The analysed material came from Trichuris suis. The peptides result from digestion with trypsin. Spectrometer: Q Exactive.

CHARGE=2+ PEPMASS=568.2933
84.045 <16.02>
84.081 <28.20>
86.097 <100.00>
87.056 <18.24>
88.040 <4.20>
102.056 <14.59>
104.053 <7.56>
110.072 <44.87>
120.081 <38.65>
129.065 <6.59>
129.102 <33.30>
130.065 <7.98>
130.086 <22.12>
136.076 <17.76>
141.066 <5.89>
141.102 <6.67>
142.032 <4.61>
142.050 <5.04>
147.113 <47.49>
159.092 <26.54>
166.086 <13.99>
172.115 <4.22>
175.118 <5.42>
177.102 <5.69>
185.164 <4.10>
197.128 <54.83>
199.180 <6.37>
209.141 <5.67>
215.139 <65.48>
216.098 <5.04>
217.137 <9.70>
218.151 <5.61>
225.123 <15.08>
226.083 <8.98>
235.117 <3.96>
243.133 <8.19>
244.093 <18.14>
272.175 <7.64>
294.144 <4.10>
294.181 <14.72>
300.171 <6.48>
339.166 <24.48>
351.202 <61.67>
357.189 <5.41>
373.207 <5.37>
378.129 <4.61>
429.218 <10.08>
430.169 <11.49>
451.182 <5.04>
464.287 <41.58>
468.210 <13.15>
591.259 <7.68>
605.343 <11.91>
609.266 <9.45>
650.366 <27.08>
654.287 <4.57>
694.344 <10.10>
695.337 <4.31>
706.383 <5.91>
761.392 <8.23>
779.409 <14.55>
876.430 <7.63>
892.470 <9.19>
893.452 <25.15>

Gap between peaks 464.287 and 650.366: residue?
The gap amounts to 186.079; the matching residue is tryptophan (W) at residue mass 186.079.

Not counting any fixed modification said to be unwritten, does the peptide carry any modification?
The answer is no.

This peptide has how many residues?
Peptide length = 9 residues.

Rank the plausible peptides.
ELNEWLGFK
Estimated probability: 99%

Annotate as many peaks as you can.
{"y1": 147.113, "y2": 294.181, "y3": 351.202, "y4": 464.287, "y5": 650.366, "y6": 779.409, "y7": 893.452, "b2": 243.133, "y1-18": 129.102, "y1-17": 130.086, "y6-18": 761.392, "y7-17": 876.430, "b2-18": 225.123, "b3-18": 339.166, "b4-18": 468.210, "b5-18": 654.287, "a1": 102.056, "a2": 215.139, "int NE-28": 216.098, "int NE-18": 226.083, "int NE": 244.093, "int WL-28": 272.175, "int WL": 300.171, "int NEW": 430.169, "imm. E-18": 84.045, "imm. K-17": 84.081, "imm. L/I": 86.097, "imm. N": 87.056, "imm. F": 120.081, "imm. W": 159.092}

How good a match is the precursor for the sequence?
Calculated m/z 568.2928 implies an error of +1.0 ppm.

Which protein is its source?
Vitellogenin domain-containing protein (M514_02266, A0A085NKW0), residues 924 to 932 (not unique: other genes encoding it, 1).

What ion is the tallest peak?
The peak at m/z 86.097 comes from imm. L/I, that is, the immonium ion of leucine or isoleucine.

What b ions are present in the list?
b2.